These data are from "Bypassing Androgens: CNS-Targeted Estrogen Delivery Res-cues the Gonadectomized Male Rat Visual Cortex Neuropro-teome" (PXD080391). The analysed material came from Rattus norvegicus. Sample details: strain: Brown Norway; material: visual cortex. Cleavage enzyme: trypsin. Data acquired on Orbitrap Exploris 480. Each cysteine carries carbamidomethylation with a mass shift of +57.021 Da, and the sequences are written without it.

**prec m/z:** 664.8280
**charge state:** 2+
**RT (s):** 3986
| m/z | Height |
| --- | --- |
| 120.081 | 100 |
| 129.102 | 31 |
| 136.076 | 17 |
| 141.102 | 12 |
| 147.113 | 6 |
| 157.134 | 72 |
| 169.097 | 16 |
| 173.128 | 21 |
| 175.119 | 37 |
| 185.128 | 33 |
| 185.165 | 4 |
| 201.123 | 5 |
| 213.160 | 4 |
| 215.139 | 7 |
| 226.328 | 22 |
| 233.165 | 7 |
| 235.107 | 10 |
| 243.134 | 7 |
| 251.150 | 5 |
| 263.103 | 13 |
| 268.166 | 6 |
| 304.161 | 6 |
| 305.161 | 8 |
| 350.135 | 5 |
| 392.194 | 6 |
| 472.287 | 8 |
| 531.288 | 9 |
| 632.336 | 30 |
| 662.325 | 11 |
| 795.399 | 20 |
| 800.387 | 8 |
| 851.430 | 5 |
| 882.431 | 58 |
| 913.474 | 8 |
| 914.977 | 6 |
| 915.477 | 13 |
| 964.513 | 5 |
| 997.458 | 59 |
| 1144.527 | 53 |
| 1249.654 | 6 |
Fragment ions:
120.081	Imm-F
157.134	a2
997.458	y8
882.431	y7
1144.527	y9
175.119	y1
185.128	b2
632.336	y5
795.399	y6
136.076	Imm-Y
263.103	int(FD)
235.107	int(FD-CO)
531.288	y4
215.139	int(LE-CO)
243.134	int(LE)
304.161	y2
350.135	int(FDS)
Ranking:
1. ALFDSYTNLER 99%
Modified residues: none; Chemical formula: C59H89N15O20; Monoisotopic mass: 1327.6408 Da; Mass error: +0.5 ppm; Explained intensity: 70%; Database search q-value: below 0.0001; From protein: Abl-interactor 2 (Abi2, A0ABK0L5F0); Location: 18-28; Species: Rattus norvegicus; Precursor neutral mass: 1327.641 Da